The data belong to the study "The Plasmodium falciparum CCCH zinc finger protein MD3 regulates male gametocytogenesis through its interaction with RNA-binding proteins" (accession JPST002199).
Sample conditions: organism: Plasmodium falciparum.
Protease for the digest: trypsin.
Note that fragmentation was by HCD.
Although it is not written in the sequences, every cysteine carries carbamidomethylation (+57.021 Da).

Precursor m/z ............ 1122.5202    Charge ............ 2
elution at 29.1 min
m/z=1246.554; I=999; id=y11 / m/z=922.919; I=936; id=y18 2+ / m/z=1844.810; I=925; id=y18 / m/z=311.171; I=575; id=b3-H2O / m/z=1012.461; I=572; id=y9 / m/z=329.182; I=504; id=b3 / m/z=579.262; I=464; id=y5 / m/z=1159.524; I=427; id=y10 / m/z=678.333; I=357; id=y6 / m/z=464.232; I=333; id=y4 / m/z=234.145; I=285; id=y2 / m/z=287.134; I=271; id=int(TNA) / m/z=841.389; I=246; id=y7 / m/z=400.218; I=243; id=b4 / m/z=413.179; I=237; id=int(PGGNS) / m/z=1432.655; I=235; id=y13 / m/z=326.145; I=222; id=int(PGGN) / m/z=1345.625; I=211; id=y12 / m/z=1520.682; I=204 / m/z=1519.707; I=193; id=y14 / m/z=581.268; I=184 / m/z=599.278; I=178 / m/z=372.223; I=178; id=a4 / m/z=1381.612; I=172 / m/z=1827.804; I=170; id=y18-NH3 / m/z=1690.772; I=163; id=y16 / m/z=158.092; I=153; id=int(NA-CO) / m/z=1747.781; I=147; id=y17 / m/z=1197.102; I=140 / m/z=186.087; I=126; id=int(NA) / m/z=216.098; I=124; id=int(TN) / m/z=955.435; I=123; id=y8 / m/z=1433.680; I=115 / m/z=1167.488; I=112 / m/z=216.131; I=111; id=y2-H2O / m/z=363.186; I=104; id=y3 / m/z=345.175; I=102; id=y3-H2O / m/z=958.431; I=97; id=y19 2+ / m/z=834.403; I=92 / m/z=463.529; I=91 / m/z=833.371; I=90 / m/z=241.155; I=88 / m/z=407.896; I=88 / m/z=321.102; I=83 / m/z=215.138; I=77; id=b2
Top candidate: ITNAPGGNSSVSFGNYVDTESK, very strong
Modified residues: none
Elemental formula: C95H146N26O37
Error: -3.7 ppm
Backbone bonds with an ion: 18 of 21
Stretches of unproven order: I1-T2, G7-N8, S21-K22